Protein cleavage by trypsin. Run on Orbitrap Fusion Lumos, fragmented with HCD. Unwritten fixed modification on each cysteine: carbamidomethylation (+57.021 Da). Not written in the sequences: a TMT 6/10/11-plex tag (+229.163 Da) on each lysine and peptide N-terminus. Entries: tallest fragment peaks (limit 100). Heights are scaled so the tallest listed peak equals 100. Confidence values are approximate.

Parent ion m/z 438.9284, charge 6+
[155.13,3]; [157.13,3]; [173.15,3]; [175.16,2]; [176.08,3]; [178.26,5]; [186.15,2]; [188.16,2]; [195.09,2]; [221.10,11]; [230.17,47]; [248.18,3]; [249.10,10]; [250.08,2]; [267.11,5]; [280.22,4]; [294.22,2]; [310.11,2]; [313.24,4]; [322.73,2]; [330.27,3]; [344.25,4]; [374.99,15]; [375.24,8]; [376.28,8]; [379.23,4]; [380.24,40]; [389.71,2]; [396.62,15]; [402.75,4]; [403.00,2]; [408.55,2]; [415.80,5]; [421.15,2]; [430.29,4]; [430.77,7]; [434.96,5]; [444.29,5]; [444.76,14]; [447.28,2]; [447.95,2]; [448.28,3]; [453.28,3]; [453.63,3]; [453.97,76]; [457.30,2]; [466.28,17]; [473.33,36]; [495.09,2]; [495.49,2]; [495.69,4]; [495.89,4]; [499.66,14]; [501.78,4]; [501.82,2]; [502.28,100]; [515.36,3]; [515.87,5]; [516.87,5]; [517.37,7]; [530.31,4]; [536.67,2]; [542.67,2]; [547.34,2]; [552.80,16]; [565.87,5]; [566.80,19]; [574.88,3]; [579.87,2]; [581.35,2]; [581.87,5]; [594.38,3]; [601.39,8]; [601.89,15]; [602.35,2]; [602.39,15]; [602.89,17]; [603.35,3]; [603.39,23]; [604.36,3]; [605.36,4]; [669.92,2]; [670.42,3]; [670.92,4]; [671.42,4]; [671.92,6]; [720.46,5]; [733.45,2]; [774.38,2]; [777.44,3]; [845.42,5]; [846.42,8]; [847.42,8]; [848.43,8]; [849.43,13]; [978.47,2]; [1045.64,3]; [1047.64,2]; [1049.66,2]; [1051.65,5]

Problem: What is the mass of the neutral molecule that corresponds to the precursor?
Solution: 2627.527 Da, obtained as 6 × (m/z − 1.00728).

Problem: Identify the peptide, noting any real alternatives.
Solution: KGDEDEHGDKKPK (0.99)

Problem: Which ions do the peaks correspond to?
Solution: b5^2+ 502.28; y6^3+ 453.97; whole tag 230.17; b3^2+ 380.24; y2 473.33; b6^2+ 566.80; y4^3+ 396.62; b4^2+ 444.76; y7^3+ 499.66; internal EH-H2O 249.10; y1 376.28; internal EH 267.11; y3^2+ 415.80; y5^3+ 434.96; internal GDK 530.31; y8^3+ 542.67; internal HG 195.09; b2^2+ 322.73; b1^2+ 294.22; internal HGD 310.11